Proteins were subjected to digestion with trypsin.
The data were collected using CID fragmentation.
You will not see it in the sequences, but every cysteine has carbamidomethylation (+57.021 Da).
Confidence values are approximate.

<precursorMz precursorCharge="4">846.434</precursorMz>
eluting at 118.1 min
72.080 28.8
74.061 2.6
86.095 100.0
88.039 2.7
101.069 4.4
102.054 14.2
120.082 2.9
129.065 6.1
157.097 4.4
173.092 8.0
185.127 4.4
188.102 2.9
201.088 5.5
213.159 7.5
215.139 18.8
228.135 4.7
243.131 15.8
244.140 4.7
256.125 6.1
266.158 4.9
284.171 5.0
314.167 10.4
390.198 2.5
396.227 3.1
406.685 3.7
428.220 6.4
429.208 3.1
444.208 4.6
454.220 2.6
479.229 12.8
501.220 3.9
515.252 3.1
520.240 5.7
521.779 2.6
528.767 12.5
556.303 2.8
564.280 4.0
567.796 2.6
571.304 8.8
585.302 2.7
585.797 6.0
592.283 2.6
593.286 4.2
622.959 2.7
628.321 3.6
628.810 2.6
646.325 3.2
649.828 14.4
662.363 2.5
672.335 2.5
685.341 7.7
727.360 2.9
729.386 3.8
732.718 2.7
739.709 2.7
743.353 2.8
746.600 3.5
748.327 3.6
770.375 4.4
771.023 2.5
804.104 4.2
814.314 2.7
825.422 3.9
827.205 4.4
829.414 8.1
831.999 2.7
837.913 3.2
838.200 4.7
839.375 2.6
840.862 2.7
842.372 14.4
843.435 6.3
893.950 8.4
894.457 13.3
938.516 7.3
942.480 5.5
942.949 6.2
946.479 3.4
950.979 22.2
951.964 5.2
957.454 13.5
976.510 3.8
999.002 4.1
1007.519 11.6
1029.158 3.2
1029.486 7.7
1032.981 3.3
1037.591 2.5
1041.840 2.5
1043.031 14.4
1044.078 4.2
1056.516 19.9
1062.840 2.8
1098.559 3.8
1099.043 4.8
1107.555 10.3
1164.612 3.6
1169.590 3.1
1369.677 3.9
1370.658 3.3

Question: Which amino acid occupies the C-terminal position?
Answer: Lysine, symbol K.

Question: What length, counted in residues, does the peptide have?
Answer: Length: 29 residues.

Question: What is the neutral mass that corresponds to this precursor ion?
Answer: That works out to 3381.707 Da: (m/z − 1.00728) × 4.

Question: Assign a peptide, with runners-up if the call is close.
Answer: {"LEEEKAEQVIEALNTDLADAYVLYHQLHK": "99%"}

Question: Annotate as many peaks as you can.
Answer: 72.080 is Imm-V, 74.061 is y1^2, 86.095 is Imm-L/I, 88.039 is Imm-D, 101.069 is Imm-Q, 102.054 is Imm-E, 173.092 is internal AE-CO, 185.127 is internal AL, 201.088 is internal AE, 213.159 is internal VI, 215.139 is a2, 228.135 is internal QV, 243.131 is b2, 266.158 is y2-H2O, 284.171 is y2, 314.167 is internal IEA, 406.685 is b7-NH3^2, 444.208 is internal LNTD, 479.229 is b8^2, 501.220 is b4, 528.767 is b9^2, 585.302 is b10^2, 649.828 is b11^2, 662.363 is y5, 685.341 is b12^2, 729.386 is y12^2, 825.422 is y6, 843.435 is y14^2, 893.950 is y15^2, 894.457 is y15^2 13C, 938.516 is y7, 942.480 is y16-NH3^2, 950.979 is y16^2, 957.454 is b8, 999.002 is b18^2, 1007.519 is y17^2, 1037.591 is y8, 1043.031 is y18^2, 1056.516 is b9, 1098.559 is y19-H2O^2, 1099.043 is y19-NH3^2, 1107.555 is y19^2, 1169.590 is b10, 1369.677 is b12

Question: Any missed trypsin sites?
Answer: The missed-cleavage count is 1, with no cut after K5.